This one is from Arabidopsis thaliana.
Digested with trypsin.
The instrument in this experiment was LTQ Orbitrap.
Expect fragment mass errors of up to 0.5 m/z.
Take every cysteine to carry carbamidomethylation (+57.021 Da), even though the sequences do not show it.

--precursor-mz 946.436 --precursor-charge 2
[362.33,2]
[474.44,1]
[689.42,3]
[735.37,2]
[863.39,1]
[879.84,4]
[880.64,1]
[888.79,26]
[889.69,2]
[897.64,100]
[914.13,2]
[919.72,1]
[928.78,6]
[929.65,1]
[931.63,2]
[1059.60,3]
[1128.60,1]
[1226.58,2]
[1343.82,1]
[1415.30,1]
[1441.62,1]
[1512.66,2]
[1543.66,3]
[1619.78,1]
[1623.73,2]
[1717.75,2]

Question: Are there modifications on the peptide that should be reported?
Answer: Yes - phosphorylation on S7.

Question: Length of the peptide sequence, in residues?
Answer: Length: 16 residues.

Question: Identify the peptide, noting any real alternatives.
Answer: HLEASQS[Phospho]QNQSQSIVR (95%); or HLEAS[Phospho]QSQNQSQSIVR (5%)

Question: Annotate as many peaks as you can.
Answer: b3-H2O 362.33; y6 689.42; b7-H3PO4 735.37; b8-H3PO4 863.39; prec-H3PO4^2 897.64; y9 1059.60; y10-H3PO4 1128.60; y10 1226.58; y12-H3PO4 1343.82; y12 1441.62; y13 1512.66; y14-H3PO4 1543.66; b15-H3PO4 1619.78; y14-H2O 1623.73; b15 1717.75

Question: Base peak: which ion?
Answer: That peak, m/z 897.64, is prec-H3PO4^2: the whole peptide after loss of phosphoric acid.